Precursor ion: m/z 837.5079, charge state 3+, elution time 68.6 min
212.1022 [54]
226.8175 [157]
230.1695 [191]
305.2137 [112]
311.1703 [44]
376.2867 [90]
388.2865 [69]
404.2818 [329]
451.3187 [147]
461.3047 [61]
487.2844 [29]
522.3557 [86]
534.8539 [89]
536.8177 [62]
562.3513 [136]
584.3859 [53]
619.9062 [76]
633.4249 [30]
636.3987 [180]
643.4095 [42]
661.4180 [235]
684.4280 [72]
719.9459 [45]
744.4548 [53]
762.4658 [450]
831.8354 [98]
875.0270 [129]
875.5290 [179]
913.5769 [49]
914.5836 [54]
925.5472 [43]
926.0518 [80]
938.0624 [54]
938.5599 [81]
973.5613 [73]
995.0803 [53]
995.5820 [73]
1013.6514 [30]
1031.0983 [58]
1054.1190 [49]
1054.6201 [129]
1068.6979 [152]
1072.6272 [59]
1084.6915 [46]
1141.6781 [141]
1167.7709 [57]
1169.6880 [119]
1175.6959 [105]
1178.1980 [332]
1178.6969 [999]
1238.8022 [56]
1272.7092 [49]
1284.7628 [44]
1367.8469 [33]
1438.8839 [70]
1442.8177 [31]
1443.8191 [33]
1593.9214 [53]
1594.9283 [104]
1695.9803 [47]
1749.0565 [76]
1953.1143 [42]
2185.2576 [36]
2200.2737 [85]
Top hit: [+304.2071]-VGTVTPNVAEAVK[+304.2071]NAK[+304.2071] (confidence 99%)
Calculated monoisotopic mass: 2509.5050 Da
Precursor mass error: -1.2 ppm
Cleavages seen: 14 of 15
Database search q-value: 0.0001
Precursor neutral mass: 2509.502 Da
Residues whose order the peaks leave open: P6-N7
Ion assignments:
212.1022 [54] (PN internal)
226.8175 [157] (unknown)
230.1695 [191] (unknown)
305.2137 [112] (whole tag)
311.1703 [44] (PNV internal)
376.2867 [90] (a1)
388.2865 [69] (unknown)
404.2818 [329] (b1)
451.3187 [147] (y1)
461.3047 [61] (b2)
487.2844 [29] (unknown)
522.3557 [86] (y2)
534.8539 [89] (y4++)
536.8177 [62] (unknown)
562.3513 [136] (b3)
584.3859 [53] (y5++)
619.9062 [76] (y6++)
633.4249 [30] (a4)
636.3987 [180] (y3)
643.4095 [42] (b4-H2O)
661.4180 [235] (b4)
684.4280 [72] (y7++)
719.9459 [45] (y8++)
744.4548 [53] (b5-H2O)
762.4658 [450] (b5)
831.8354 [98] (parent-NH3+++)
875.0270 [129] (y11++)
875.5290 [179] (y11++ 13C)
913.5769 [49] (unknown)
914.5836 [54] (unknown)
925.5472 [43] (y12++)
926.0518 [80] (y12++ 13C)
938.0624 [54] (b13++)
938.5599 [81] (b13++ 13C)
973.5613 [73] (b7)
995.0803 [53] (b14++)
995.5820 [73] (b14++ 13C)
1013.6514 [30] (unknown)
1031.0983 [58] (unknown)
1054.1190 [49] (y15++)
1054.6201 [129] (b8-H2O)
1068.6979 [152] (y4)
1072.6272 [59] (b8)
1084.6915 [46] (unknown)
1141.6781 [141] (unknown)
1167.7709 [57] (y5)
1169.6880 [119] (unknown)
1175.6959 [105] (unknown)
1178.1980 [332] (unknown)
1178.6969 [999] (unknown)
1238.8022 [56] (y6)
1272.7092 [49] (b10)
1284.7628 [44] (unknown)
1367.8469 [33] (y7)
1438.8839 [70] (y8)
1442.8177 [31] (b12)
1443.8191 [33] (b12 13C)
1593.9214 [53] (unknown)
1594.9283 [104] (unknown)
1695.9803 [47] (unknown)
1749.0565 [76] (y11)
1953.1143 [42] (unknown)
2185.2576 [36] (unknown)
2200.2737 [85] (unknown)

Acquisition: Enzyme: trypsin. Which instrument? Orbitrap Fusion Lumos.